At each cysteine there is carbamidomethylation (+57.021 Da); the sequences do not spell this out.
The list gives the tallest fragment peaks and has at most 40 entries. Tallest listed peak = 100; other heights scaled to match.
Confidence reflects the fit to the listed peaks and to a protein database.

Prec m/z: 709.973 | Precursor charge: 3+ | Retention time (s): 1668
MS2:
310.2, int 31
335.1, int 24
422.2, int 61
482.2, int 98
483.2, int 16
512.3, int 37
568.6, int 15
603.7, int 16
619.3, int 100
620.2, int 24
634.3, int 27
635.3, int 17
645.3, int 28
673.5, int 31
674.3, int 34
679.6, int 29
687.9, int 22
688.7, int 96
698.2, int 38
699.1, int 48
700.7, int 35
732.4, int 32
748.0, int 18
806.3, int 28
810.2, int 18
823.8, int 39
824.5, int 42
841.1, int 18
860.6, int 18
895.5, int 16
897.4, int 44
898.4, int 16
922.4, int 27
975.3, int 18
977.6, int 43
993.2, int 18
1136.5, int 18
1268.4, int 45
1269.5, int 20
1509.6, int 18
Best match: YQRGECQACDQLHFCR
How sure: 0.99
PTMs: only the fixed ones
Elemental formula: C86H130N30O28S3
Theoretical neutral mass: 2126.8833 Da
Intensity explained: 54%
Bonds covered: 9 of 15
Source protein: Zinc finger CCCH-type antiviral protein 1-like (ZC3HAV1L, Q96H79)
Location: 94-109
Protein's organism: Homo sapiens
Neutral mass: 2126.897 Da
Order not shown by the fragments: Y1-R3, G4-E5, C6-Q7, A8-D10
Fragment ions: 310.2 = y4^2+, 335.1 = y2, 482.2 = y3, 483.2 = y3 isotope, 568.6 = y8^2+ or b9-18^2+, 603.7 = y9^2+, 619.3 = y4, 620.2 = y4 isotope, 634.3 = b5, 699.1 = b11^2+, 732.4 = y5, 748.0 = y11^2+, 823.8 = b13^2+, 841.1 = y13^2+, 860.6 = y6, 897.4 = b14^2+, 922.4 = b7, 977.6 = b15^2+, 1268.4 = b10, 1269.5 = b10 isotope, 1509.6 = b12

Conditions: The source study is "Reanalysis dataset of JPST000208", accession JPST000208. The sample material stems from Homo sapiens. enzyme=trypsin. Instrument | LTQ Orbitrap Velos. Fragment m/z values are accurate only to about 0.5.